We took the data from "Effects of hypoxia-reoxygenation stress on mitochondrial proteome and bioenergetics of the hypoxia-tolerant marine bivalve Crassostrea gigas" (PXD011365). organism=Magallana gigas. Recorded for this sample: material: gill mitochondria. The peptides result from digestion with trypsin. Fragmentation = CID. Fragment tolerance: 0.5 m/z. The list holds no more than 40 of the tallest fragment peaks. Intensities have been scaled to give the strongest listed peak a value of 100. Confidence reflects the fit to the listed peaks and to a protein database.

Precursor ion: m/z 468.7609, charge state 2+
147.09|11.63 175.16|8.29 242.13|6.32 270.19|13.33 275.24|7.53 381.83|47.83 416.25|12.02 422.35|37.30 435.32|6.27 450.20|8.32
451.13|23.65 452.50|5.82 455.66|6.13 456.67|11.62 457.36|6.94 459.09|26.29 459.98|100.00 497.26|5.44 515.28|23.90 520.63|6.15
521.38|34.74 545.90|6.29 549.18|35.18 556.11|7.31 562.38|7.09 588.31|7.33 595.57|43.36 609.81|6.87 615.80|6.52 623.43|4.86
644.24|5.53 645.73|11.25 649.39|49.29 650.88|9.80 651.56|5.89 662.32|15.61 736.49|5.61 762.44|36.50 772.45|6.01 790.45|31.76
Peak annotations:
275.24: y2 +QK
422.35: y3 +F
521.38: y4 +V
649.39: y5 +Q
762.44: y6 +L
381.83: y6^2
175.16: b2 +SS
416.25: b4 +LQ
515.28: b5 +V
662.32: b6 +F
790.45: b7 +Q
270.19: b3-18
497.26: b5-18
772.45: b7-18
147.09: a2 or y1
459.98: precursor-18^2
Possible peptides:
1. SSLQVFQK (confidence 99%)
Modified residues: none; Formula: C42H69N11O13; Theoretical neutral mass: 935.5076 Da; Error: -0.4 ppm; Share of listed intensity explained: 62%; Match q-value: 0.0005; From protein: Protein G7c (CGI_10009100, K1PCK5); Position in protein: 432-439; Protein's organism: Magallana gigas; Order not shown by the fragments: none